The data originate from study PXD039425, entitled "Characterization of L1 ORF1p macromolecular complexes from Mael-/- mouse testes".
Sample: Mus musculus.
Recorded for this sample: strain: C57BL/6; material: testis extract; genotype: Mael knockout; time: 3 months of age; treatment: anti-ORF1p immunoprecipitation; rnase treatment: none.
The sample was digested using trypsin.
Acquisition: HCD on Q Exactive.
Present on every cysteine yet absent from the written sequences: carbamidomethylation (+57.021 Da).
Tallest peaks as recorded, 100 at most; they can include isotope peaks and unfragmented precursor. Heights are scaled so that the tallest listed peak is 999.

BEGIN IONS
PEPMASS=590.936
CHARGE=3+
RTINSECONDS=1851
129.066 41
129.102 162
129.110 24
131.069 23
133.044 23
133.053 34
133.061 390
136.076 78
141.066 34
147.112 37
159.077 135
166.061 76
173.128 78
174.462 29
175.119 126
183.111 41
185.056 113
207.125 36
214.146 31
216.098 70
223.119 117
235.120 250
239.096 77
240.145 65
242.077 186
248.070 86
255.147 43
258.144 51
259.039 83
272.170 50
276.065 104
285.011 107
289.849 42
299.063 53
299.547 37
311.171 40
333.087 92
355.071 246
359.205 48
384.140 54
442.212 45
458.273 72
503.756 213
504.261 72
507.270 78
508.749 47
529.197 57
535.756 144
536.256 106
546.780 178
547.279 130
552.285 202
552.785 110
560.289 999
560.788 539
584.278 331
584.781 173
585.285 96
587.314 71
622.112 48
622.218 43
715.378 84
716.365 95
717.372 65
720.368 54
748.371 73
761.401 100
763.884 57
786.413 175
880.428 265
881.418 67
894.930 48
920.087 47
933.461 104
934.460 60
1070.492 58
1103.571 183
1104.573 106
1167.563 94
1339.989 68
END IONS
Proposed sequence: DCGASLPHM[Oxidation]AQEVSPR
Probability correct: 0.99
Could also be: none in contention
Chemical formula: C71H115N23O26S2; Calculated monoisotopic mass: 1769.7825 Da; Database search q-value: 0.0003; Precursor neutral mass: 1769.786 Da; Order taken from the database: D1-C2, A4-L6, H8-M9
Fragment assignments: 133.04: C(cam) immonium, 175.12: y(1), 216.10: int GAS, 248.07: a(2), 255.15: y(2)-NH3, 272.17: y(2), 276.07: b(2), 333.09: b(3), 359.21: y(3), 458.27: y(4), 503.76: y(9)-CH4SO²⁺, 504.26: y(9)-CH4SO²⁺ M+1, 535.76: y(9)²⁺, 536.26: y(9)²⁺ M+1, 552.29: y(10)-CH4SO²⁺, 552.79: y(10)-CH4SO²⁺ M+1, 584.28: y(10)²⁺, 584.78: y(10)²⁺ M+1, 585.29: y(10)²⁺ M+2, 587.31: y(5), 715.38: y(6), 748.37: y(14)²⁺, 786.41: y(7), 1167.56: y(10)